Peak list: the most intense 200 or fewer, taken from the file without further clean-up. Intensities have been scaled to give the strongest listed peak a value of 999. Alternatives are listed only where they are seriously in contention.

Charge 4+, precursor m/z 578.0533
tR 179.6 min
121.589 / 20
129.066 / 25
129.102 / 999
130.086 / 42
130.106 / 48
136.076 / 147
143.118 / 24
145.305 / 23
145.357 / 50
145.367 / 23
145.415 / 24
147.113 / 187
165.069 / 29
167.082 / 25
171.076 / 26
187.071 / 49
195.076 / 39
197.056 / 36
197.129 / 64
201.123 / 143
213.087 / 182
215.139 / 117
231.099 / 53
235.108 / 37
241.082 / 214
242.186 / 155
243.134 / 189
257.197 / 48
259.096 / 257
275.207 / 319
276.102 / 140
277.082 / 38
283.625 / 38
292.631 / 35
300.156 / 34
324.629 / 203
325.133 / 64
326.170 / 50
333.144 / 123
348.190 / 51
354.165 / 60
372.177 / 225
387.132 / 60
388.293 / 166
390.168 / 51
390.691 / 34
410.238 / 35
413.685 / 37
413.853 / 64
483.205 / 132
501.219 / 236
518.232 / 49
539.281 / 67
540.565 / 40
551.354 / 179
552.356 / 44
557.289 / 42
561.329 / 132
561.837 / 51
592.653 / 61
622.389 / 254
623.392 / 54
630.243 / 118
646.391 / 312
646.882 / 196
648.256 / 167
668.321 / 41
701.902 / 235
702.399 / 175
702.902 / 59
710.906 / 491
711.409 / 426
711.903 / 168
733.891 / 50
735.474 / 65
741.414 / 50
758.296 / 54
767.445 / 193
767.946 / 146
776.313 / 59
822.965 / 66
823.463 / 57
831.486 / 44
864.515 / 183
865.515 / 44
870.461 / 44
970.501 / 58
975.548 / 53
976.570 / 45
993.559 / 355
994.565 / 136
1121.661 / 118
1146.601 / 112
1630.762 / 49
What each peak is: 129.102 [y1-18], 130.086 [y1-17], 130.106 [y1-18 isotope], 136.076 [immonium Y], 147.113 [y1], 187.071 [EG internal], 215.139 [LE-28 internal], 231.099 [a2], 235.108 [AY internal], 241.082 [b2-18], 242.186 [LK internal], 243.134 [LE internal], 257.197 [y2-18], 259.096 [b2], 275.207 [y2], 276.102 [M[Oxidation]Q internal], 300.156 [IEG internal], 348.190 [LAY internal], 354.165 [b3-18], 372.177 [b3], 388.293 [y3], 390.168 [LEM[Oxidation] internal], 483.205 [b4-18], 501.219 [b4], 518.232 [LEM[Oxidation]Q internal], 551.354 [y4], 552.356 [y4 isotope], 561.329 [y9^2], 622.389 [y5], 623.392 [y5 isotope], 630.243 [b5-18], 646.391 [y11^2], 648.256 [b5], 701.902 [y12-18^2], 702.399 [y12-18^2 isotope], 702.902 [y12-18^2 2nd isotope], 710.906 [y12^2], 711.409 [y12^2 isotope], 735.474 [y6], 758.296 [b6-18], 767.445 [y13^2], 767.946 [y13^2 isotope], 776.313 [b6], 822.965 [y14-17^2], 823.463 [y14-17^2 isotope], 831.486 [y14^2], 864.515 [y7], 865.515 [y7 isotope], 975.548 [y8-18], 993.559 [y8], 994.565 [y8 isotope], 1121.661 [y9]
Possible identities:
1. [Acetyl]-TDLEM[Oxidation]QIEGLKEELAYLKK (high, 85%)
Modifications: acetylation on the N-terminus and oxidation on M5; Calculated mass: 2308.1872 Da; Precursor error: -1.4 ppm; Intensity explained: 76%; Cleavages seen: 16 of 18; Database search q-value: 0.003; Protein match: Keratin, type I cytoskeletal 19 (KRT19, P08727); Protein positions: 198-216; Species: Homo sapiens; Residues the ladder does not order: T1-D2, G9-L10

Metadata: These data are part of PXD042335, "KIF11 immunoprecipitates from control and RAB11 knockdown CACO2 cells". The sample was obtained from Homo sapiens. The sample: strain: Caco2; material: cell lysate immunoprecipitate; genotype: RAB11 knockdown; treatment: anti-KIF11 immunoprecipitation. Proteolysis was carried out with trypsin. MS/MS on Q Exactive HF, fragmentation by HCD.